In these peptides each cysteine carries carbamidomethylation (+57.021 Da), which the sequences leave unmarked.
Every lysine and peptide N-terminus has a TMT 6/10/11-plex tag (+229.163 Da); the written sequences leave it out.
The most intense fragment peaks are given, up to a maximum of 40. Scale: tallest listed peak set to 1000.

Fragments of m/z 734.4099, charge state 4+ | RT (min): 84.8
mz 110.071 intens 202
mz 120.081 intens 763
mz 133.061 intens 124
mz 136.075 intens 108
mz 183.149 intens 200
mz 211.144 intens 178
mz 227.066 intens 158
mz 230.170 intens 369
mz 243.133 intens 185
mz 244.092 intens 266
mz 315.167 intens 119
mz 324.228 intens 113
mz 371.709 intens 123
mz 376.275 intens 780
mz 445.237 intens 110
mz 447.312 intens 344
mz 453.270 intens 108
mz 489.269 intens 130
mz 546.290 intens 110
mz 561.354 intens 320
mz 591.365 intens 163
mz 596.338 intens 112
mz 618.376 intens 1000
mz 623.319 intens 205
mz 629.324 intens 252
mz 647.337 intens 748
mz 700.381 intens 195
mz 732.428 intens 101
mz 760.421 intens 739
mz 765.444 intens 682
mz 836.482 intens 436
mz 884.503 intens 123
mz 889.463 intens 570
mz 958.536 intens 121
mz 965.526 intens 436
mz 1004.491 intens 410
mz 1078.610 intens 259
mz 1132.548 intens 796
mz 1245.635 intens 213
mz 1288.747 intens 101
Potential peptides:
  WILQMGFPVITVNTNTGEISQK [60%]
Observed mass: 2933.610 Da
What each peak is:
mz 110.071 intens 202 = unassigned
mz 120.081 intens 763 = imm F
mz 133.061 intens 124 = unassigned
mz 136.075 intens 108 = unassigned
mz 183.149 intens 200 = unassigned
mz 211.144 intens 178 = unassigned
mz 227.066 intens 158 = unassigned
mz 230.170 intens 369 = cleaved tag
mz 243.133 intens 185 = unassigned
mz 244.092 intens 266 = unassigned
mz 315.167 intens 119 = unassigned
mz 324.228 intens 113 = unassigned
mz 371.709 intens 123 = unassigned
mz 376.275 intens 780 = y1
mz 445.237 intens 110 = unassigned
mz 447.312 intens 344 = unassigned
mz 453.270 intens 108 = unassigned
mz 489.269 intens 130 = unassigned
mz 546.290 intens 110 = unassigned
mz 561.354 intens 320 = unassigned
mz 591.365 intens 163 = y3
mz 596.338 intens 112 = unassigned
mz 618.376 intens 1000 = unassigned
mz 623.319 intens 205 = unassigned
mz 629.324 intens 252 = unassigned
mz 647.337 intens 748 = unassigned
mz 700.381 intens 195 = unassigned
mz 732.428 intens 101 = unassigned
mz 760.421 intens 739 = unassigned
mz 765.444 intens 682 = unassigned
mz 836.482 intens 436 = unassigned
mz 884.503 intens 123 = b5-NH3
mz 889.463 intens 570 = unassigned
mz 958.536 intens 121 = b6
mz 965.526 intens 436 = unassigned
mz 1004.491 intens 410 = unassigned
mz 1078.610 intens 259 = unassigned
mz 1132.548 intens 796 = unassigned
mz 1245.635 intens 213 = unassigned
mz 1288.747 intens 101 = unassigned

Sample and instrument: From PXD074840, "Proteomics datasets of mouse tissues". The sample was obtained from Mus musculus. Experimental condition: strain: C57BL/6N; sex: male and female mixed in TMT set. Enzymatic digestion was performed using trypsin. Acquisition: HCD on Orbitrap Exploris 240.